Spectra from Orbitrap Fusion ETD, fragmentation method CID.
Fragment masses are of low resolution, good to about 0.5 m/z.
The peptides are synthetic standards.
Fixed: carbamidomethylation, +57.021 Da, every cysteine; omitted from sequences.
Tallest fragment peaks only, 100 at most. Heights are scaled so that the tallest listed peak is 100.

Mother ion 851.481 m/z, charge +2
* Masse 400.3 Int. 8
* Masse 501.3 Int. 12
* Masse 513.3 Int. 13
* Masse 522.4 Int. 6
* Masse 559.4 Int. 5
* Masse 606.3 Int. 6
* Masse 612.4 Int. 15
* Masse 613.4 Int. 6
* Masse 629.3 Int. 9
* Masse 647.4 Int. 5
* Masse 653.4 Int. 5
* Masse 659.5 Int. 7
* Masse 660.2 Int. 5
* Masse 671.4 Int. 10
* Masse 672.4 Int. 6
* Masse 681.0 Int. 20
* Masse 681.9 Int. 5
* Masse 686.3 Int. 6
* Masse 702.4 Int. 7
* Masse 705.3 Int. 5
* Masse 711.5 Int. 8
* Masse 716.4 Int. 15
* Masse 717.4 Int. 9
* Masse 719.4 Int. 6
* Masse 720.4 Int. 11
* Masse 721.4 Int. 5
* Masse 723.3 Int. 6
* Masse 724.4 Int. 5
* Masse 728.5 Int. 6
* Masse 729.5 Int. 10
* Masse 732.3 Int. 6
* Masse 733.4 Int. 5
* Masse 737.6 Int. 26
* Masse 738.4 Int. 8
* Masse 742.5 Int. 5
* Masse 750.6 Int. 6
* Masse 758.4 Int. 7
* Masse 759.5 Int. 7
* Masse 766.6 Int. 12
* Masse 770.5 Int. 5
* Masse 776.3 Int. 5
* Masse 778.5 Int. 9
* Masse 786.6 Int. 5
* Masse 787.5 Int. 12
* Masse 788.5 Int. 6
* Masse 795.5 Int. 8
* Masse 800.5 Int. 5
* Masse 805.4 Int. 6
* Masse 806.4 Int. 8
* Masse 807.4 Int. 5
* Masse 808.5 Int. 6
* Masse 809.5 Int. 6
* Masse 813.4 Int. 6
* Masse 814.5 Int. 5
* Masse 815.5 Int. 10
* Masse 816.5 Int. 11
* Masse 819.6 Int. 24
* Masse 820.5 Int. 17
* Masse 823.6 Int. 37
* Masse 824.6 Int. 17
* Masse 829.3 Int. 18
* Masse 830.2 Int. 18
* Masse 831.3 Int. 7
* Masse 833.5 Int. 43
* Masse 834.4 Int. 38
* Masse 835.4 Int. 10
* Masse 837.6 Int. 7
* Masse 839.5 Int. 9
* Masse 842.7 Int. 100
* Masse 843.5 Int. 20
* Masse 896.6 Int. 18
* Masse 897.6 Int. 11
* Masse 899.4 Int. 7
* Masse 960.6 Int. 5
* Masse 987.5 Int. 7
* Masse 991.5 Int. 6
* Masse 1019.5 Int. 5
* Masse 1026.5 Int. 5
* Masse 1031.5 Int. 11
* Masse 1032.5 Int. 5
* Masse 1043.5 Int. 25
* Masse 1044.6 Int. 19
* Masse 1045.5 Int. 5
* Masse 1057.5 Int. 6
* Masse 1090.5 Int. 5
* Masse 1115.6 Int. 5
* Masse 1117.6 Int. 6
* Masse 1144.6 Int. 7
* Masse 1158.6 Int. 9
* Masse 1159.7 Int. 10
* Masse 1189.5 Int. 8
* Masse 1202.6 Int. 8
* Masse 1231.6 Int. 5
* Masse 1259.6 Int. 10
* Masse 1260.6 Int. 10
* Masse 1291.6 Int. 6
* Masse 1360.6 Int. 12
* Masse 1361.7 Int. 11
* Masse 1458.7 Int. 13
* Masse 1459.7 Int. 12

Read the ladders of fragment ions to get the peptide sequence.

The precursor, m/z 851.481 with charge state 2+, has neutral mass 1700.947 Da.

The y series goes from the C-terminus, and its starting value is water plus a proton (19.018):
y? 400.3: +381.3 = an unread stretch
y? 513.3: +113.0 = L/I
y? 612.4: +99.1 = V
y? 711.5: +99.1 = V
y? 839.5: +128.0 = K/Q
y? 896.6: +57.1 = G
y? 1043.5: +146.9 = F
y? 1158.6: +115.1 = D
y? 1259.6: +101.0 = T
y? 1360.6: +101.0 = T
The last y ion falls 341.4 short of MH+, which corresponds to an unread stretch

Stepping through the b ions from the N-terminus, beginning from a proton (1.007):
b? 806.4: +805.4 = an unread stretch
b? 991.5: +185.1 = maybe A + N, or G + K/Q; order not shown
b? 1090.5: +99.0 = V
b? 1189.5: +99.0 = V
b? 1458.7: +269.2 = maybe L/I + R; order not shown
Subtract the last b ion from the whole peptide (MH+, less water): 225.2 = maybe K/Q + P; order not shown

The complement of y 400.3 lies 156.0 from b 1458.7: R

Putting the steps together: {341.4}TTDFG(K/Q)VVLR{225.2}. This is not a full sequence. L is written for L/I.

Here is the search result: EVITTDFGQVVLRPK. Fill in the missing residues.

- EVI: calculated 341.195, observed 341.4
- PK: calculated 225.148, observed 225.2
Its calculated mass is 1700.946 Da, and the precursor gives 1700.947.

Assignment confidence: very strong, 99%
Peak assignments: y3 = 400.3; y4 = 513.3; y5 = 612.4; y6 = 711.5; y7 = 839.5; y8 = 896.6; y9 = 1043.5; y10 = 1158.6; y11 = 1259.6; y12 = 1360.6; y12++ = 681.0; y13++ = 737.6; b7 = 806.4; b9 = 991.5; b10 = 1090.5; b11 = 1189.5; b13 = 1458.7; y9-NH3 = 1026.5; precursor-H2O++ = 842.7; y5 iso1 = 613.4; b7 iso1 = 807.4; y8 iso1 = 897.6; y9 iso1 = 1044.6; y12 iso1 = 1361.7; b13 iso1 = 1459.7